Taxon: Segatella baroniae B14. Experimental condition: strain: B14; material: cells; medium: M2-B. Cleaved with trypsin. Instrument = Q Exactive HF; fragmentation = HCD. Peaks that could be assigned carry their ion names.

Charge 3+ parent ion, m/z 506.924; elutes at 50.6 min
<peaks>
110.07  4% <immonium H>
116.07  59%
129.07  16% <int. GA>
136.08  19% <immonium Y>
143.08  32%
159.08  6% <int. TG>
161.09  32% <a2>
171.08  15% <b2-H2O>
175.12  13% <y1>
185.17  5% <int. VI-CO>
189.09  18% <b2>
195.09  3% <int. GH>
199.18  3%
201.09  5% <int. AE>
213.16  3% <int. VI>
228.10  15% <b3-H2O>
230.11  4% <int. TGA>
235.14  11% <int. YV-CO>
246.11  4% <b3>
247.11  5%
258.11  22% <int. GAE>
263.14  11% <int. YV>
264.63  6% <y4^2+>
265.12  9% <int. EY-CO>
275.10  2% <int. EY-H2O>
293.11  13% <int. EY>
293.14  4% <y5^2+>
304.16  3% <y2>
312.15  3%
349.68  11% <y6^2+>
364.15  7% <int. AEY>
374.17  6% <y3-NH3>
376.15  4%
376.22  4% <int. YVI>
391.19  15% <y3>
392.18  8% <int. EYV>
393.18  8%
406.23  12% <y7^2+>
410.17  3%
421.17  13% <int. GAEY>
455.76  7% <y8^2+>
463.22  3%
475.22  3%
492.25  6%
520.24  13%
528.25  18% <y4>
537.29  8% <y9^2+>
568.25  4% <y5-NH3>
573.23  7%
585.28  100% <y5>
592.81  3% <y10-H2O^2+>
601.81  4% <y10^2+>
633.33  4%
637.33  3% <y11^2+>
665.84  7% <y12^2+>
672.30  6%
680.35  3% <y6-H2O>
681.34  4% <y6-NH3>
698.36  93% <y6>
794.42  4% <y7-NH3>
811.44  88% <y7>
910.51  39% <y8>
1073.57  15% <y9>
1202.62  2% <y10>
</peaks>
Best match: STGAEYVILGHSER [99%]
Mods: none
Formula: C65H103N19O23
Bond coverage: 12 of 13
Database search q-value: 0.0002
Organism: Segatella baroniae
Precursor neutral mass: 1517.750 Da
Order taken from the database: S1-T2